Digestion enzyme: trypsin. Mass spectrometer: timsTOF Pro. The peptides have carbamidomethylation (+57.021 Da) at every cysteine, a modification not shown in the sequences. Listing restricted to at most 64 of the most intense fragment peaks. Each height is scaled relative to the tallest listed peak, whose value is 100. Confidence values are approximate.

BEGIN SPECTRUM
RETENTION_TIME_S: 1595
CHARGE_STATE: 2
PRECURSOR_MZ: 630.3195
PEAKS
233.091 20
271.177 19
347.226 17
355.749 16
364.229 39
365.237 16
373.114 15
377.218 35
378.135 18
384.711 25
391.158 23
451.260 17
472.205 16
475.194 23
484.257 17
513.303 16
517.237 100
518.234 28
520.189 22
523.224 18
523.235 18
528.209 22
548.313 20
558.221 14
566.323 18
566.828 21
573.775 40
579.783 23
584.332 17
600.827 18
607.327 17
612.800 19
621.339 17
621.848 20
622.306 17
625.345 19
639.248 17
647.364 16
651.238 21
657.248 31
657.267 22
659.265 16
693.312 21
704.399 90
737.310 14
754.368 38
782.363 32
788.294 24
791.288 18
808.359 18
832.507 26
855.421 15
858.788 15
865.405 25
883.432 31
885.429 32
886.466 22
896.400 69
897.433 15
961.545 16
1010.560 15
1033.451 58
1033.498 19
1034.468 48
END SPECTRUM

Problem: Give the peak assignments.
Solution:
y3 +MVK 377.218
y6 +FEE 782.363
y7 +N 896.400
y8 +H 1033.451
y8²⁺ 517.237
y9²⁺ +L 573.775
b3 +ILH 364.229
b5 +NF 625.345
b6 +E 754.368
b7 +E 883.432
b5-H2O 607.327
b7-H2O 865.405
NFE internal 391.158

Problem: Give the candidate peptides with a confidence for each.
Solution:
#1 ILHNFEEMVK, 99%